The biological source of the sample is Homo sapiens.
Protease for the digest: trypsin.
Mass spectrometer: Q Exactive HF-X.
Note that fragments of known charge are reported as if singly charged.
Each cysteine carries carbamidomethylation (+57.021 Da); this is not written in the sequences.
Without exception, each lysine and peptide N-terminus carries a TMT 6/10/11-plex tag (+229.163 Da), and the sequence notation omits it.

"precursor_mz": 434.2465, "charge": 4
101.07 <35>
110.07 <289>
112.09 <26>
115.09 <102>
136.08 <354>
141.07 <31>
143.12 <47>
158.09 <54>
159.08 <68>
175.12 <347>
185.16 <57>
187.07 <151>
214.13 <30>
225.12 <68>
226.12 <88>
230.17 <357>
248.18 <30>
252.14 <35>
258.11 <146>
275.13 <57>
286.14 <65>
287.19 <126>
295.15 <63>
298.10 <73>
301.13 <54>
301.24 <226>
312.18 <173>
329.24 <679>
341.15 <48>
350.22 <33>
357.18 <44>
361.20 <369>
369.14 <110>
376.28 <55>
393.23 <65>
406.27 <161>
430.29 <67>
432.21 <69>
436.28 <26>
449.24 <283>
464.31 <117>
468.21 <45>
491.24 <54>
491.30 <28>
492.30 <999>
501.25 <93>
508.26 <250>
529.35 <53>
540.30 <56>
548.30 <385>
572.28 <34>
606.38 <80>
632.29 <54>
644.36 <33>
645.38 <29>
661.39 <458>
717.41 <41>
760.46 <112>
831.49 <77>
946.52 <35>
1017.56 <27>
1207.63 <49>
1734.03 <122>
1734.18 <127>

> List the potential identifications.
  VYPQADAVIVHHR (99%)

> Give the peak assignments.
101.07: imm. Q, 110.07: imm. H, 112.09: imm. R-NH3, 136.08: imm. Y, 158.09: y1-NH3, 159.08: int. AD-CO, 175.12: y1, 187.07: int. AD, 225.12: y3++, 226.12: int. PQ, 230.17: cleaved tag, 258.11: int. ADA, 275.13: int. HH, 286.14: int. DAV, 295.15: y2-NH3, 301.24: a1, 312.18: y2, 329.24: b1, 350.22: int. IVH, 357.18: int. ADAV, 432.21: y3-NH3, 449.24: y3, 464.31: a2, 492.30: b2, 548.30: y4, 644.36: y5-NH3, 661.39: y5, 717.41: b4, 760.46: y6, 831.49: y7, 946.52: y8, 1017.56: y9

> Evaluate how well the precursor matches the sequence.
The calculated m/z equals 434.2467; accordingly, the error equals -0.4 ppm.

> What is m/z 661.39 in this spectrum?
Assignment for m/z 661.39: y5, i.e. the last 5 residues (IVHHR), charge 1+.

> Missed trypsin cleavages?
There are none.